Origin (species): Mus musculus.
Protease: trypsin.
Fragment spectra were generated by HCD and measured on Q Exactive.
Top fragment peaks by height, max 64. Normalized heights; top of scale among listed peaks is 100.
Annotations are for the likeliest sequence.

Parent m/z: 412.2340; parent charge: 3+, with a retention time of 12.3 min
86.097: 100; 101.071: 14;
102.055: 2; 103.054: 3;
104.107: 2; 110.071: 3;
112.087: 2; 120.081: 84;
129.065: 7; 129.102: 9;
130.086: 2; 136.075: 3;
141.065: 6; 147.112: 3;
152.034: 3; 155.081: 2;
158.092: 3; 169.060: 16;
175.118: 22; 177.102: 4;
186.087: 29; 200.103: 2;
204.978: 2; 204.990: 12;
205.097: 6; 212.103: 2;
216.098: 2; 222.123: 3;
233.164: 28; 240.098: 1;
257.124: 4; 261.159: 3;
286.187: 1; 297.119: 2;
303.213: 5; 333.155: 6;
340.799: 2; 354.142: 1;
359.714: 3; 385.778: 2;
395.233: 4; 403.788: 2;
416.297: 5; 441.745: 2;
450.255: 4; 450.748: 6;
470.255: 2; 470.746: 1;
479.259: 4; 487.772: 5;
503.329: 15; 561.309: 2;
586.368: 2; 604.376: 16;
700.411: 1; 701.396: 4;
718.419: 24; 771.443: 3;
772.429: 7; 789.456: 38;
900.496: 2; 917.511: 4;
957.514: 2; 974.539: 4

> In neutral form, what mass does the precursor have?
1233.680 Da, which is the difference m/z − 1.00728 multiplied by 3.

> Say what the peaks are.
175.118: y1 +R | 303.213: y2 +K | 416.297: y3 +L | 503.329: y4 +S | 604.376: y5 +T | 718.419: y6 +N | 359.714: y6²⁺ | 789.456: y7 +A | 395.233: y7²⁺ | 917.511: y8 +Q | 974.539: y9 +G | 487.772: y9²⁺ | 561.309: y10²⁺ +F | 261.159: b2 +IF | 158.092: y1-NH3 | 286.187: y2-NH3 | 586.368: y5-H2O | 700.411: y6-H2O | 701.396: y6-NH3 | 771.443: y7-H2O | 772.429: y7-NH3 | 900.496: y8-NH3 | 450.255: y8-H2O²⁺ | 450.748: y8-NH3²⁺ | 957.514: y9-NH3 | 479.259: y9-NH3²⁺ | 233.164: a2 | 177.102: FG-CO internal | 186.087: GQ internal | 200.103: QA internal | 205.097: FG internal | 216.098: NT internal | 257.124: GQA internal | 333.155: FGQ internal | 86.097: Imm-L/I | 101.071: Imm-Q | 112.087: Imm-R-NH3 | 120.081: Imm-F

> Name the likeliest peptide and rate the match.
#1 IFGQANTSLKR (0.99)

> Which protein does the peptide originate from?
Long-chain-fatty-acid--CoA ligase 1 (Acsl1, P41216), residues 378 to 388.

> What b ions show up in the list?
b2.

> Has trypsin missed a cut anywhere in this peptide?
Cleavage did not occur after K10; the total is 1.